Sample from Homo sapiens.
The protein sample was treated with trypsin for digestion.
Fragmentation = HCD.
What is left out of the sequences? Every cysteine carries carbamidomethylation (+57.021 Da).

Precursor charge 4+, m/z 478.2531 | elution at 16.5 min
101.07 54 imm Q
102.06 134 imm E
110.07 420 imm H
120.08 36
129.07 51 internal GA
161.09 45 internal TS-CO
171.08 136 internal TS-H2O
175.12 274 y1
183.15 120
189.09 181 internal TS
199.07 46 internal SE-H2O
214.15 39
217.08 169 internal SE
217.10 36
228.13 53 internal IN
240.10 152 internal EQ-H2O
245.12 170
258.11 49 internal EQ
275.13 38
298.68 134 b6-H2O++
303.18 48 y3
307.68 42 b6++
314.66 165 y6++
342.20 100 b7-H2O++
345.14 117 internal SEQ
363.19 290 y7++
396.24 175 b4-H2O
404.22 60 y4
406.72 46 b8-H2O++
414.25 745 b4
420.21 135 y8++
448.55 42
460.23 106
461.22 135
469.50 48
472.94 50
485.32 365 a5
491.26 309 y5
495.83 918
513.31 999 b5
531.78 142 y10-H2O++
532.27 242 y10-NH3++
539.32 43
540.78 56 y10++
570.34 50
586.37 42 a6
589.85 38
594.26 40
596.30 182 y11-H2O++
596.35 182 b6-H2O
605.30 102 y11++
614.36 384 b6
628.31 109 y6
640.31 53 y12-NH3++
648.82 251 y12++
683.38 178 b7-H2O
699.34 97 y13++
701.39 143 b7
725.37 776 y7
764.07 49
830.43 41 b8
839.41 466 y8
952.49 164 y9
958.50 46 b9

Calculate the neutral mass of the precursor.
The m/z less the proton mass (1.00728), all multiplied by 4, is 1908.983 Da.

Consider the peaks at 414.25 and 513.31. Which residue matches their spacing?
Gap: 99.06 | Match: valine (V) | Residue mass: 99.07

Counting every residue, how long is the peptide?
The peptide has 18 residues.

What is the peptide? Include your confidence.
RGLSVTSEQINPHSTGAR (near certain)

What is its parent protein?
ATPase family AAA domain-containing protein 2B (ATAD2B, Q9ULI0), residues 1085 to 1102.